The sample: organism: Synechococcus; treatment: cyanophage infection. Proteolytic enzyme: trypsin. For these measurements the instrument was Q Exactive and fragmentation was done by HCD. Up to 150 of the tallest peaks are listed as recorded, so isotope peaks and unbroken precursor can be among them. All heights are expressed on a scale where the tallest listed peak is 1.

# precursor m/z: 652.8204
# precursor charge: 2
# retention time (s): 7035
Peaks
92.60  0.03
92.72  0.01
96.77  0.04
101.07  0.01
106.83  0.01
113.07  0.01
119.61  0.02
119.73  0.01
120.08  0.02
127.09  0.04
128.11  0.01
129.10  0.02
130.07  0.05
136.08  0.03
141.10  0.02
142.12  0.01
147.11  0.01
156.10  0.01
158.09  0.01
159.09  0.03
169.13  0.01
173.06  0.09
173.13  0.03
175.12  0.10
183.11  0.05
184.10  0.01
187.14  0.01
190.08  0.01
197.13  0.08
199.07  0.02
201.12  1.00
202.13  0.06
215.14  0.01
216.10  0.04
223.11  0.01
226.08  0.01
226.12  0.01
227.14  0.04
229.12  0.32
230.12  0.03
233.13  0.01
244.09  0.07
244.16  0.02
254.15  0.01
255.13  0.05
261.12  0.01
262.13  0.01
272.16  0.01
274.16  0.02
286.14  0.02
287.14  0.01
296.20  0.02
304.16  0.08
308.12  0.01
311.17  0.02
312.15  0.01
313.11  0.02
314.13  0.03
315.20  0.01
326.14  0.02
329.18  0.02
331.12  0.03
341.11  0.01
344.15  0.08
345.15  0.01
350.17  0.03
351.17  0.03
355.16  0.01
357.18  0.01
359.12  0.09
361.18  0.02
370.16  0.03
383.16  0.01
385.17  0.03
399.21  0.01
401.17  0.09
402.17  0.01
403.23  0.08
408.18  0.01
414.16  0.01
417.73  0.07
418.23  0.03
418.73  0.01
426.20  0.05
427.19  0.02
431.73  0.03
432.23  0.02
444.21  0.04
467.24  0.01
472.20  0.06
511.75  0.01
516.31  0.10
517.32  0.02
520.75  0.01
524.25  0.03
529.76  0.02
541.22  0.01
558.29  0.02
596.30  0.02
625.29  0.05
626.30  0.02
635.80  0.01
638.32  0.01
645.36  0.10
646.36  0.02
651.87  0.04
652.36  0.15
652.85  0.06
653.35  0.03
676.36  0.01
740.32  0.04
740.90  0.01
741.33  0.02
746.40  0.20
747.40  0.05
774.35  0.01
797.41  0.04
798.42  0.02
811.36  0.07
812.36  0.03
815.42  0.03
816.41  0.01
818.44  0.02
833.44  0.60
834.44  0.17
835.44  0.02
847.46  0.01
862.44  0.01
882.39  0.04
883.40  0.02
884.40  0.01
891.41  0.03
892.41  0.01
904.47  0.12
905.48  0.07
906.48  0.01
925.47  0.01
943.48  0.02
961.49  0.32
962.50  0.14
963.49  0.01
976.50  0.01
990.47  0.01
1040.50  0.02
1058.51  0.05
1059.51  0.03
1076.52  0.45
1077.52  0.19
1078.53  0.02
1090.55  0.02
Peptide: DLDGASTELVER
P(correct): 99%
Alternative assignments: none
Modifications: none
Calculated monoisotopic mass: 1303.6256 Da
Intensity explained: 68%
Bonds covered: 10 of 11
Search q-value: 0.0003
Precursor neutral mass: 1303.626 Da
Interpreted peaks:
158.09  y1-NH3
173.06  int(DG)
175.12  y1
201.12  a2
202.13  a2 M+1
216.10  int(GAS)
229.12  b2
230.12  b2 M+1
244.09  int(DGA)
286.14  int(LDG)
287.14  y2-NH3
304.16  y2
326.14  b3-H2O
331.12  int(DGAS)
344.15  b3
345.15  b3 M+1
357.18  int(LDGA)
383.16  b4-H2O
401.17  b4
402.17  b4 M+1
403.23  y3
444.21  a5
472.20  b5
516.31  y4
517.32  y4 M+1
529.76  y10-H2O 2+
541.22  b6-H2O
645.36  y5
646.36  y5 M+1
746.40  y6
747.40  y6 M+1
815.42  y7-H2O
816.41  y7-NH3
833.44  y7
834.44  y7 M+1
835.44  y7 M+2
904.47  y8
905.48  y8 M+1
906.48  y8 M+2
943.48  y9-H2O
961.49  y9
962.50  y9 M+1
1058.51  y10-H2O
1059.51  y10-H2O M+1
1076.52  y10
1077.52  y10 M+1
1078.53  y10 M+2